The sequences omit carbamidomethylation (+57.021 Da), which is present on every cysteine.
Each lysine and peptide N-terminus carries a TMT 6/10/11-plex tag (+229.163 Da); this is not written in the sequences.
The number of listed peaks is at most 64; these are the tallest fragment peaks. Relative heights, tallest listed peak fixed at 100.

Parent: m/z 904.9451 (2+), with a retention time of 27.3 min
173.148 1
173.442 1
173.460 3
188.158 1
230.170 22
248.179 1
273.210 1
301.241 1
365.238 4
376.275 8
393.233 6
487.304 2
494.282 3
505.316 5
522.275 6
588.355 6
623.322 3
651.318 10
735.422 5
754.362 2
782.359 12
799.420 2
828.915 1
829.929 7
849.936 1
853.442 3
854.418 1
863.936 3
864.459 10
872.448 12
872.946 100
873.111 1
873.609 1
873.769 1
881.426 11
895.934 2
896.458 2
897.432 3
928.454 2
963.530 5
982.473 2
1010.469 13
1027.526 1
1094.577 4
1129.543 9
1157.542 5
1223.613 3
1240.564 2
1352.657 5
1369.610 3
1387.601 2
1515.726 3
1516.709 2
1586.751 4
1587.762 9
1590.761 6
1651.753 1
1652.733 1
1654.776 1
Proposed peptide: YEEMVEFM(+15.99)EK (prob. 99%)
PTMs: oxidation on M8 | Intensity explained: 78% | Bond coverage: 9 of 9 | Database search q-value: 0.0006 | Precursor neutral mass: 1807.876 Da | Residues the ladder does not order: none
Interpreted peaks: 376.28 (y1); 505.32 (y2); 799.42 (y4); 928.45 (y5); 1027.53 (y6); 393.23 (b1); 522.28 (b2); 651.32 (b3); 782.36 (b4); 881.43 (b5); 1010.47 (b6); 1157.54 (b7); 487.30 (y2-H2O); 588.36 (y3-CH4SO); 735.42 (y4-CH4SO); 864.46 (y5-CH4SO); 963.53 (y6-CH4SO); 1094.58 (y7-CH4SO); 1223.61 (y8-CH4SO); 1352.66 (y9-CH4SO); 1369.61 (b9-CH4SO); 365.24 (a1); 494.28 (a2); 623.32 (a3); 754.36 (a4); 982.47 (a6); 1129.54 (a7); 872.95 (p-CH4SO++); 895.93 (p-H2O++); 230.17 (intact tag)

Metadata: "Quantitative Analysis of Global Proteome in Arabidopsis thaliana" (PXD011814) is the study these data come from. The specimen is from Arabidopsis thaliana. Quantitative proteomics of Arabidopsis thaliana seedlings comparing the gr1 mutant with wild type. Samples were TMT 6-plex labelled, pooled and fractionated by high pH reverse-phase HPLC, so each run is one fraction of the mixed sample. Liquid nitrogen grinding, urea lysis, TCA precipitation, trypsin digestion, TMT 6-plex labelling, high pH RP-HPLC into 18 fractions, nanoLC-MS/MS on Q Exactive with EASY-nLC 1000. Recorded for this sample: material: seedling. The enzyme used for digestion was trypsin. Mass spectrometer Q Exactive, fragmentation HCD.